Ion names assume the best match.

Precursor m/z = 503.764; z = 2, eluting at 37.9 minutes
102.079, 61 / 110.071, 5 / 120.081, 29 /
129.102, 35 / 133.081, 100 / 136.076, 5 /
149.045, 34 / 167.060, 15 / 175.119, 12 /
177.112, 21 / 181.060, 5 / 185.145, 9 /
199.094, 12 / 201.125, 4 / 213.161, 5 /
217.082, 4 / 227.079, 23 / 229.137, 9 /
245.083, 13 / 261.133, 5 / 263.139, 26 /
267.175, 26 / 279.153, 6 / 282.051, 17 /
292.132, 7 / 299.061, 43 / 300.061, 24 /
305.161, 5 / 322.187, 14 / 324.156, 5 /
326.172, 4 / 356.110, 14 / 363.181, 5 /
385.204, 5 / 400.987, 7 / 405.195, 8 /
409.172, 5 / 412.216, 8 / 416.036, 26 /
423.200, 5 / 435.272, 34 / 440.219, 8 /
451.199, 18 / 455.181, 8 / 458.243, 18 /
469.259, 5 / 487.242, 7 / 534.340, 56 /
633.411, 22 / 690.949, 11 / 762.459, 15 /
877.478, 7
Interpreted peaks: 120.081 -> F immonium; 175.119 -> y1; 217.082 -> a2; 305.161 -> y2-NH3; 322.187 -> y2; 356.110 -> b3-H2O; 435.272 -> y3; 455.181 -> b4-H2O; 534.340 -> y4; 633.411 -> y5; 762.459 -> y6; 877.478 -> y7
Proposed sequence: EDEVVLFR
ID confidence: 0.99
Alternatives: none found
Modified residues: none
Formula: C45H71N11O15
Monoisotopic mass: 1005.5131 Da
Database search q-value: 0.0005
Precursor neutral mass: 1005.513 Da

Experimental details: Protease for the digest: trypsin.